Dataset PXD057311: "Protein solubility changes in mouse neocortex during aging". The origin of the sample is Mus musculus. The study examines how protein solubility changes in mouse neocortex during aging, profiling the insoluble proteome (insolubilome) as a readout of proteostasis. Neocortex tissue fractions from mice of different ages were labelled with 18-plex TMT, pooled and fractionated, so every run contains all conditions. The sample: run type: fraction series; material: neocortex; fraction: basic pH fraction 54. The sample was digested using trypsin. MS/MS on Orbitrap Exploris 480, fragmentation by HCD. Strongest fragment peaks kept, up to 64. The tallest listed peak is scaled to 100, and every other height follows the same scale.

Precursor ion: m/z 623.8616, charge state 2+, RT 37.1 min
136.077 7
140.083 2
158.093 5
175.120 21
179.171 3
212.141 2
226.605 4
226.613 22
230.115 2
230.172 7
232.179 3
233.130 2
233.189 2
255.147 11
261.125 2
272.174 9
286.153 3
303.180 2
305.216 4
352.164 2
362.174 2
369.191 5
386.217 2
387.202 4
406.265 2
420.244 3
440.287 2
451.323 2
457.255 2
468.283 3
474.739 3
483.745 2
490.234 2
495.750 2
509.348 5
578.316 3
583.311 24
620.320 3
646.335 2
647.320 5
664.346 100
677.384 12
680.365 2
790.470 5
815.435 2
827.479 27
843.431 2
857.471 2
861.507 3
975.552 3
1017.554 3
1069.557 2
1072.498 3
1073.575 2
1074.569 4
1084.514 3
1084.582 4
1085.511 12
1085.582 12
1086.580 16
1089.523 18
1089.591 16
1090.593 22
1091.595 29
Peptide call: (tmtpro)-DGTVLANPR
Estimated confidence: 99%
Monoisotopic mass: 1245.7002 Da | Precursor mass error: +6.8 ppm | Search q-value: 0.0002 | Observed mass: 1245.709 Da
Interpreted peaks: 158.093 y1-NH3 | 175.120 y1 | 255.147 y2-NH3 | 272.174 y2 | 305.216 intact tag | 369.191 y3-NH3 | 386.217 y3 | 420.244 b1 | 457.255 y4 | 578.316 b3 | 677.384 b4 | 790.470 b5 | 827.479 y8 | 861.507 b6 | 975.552 b7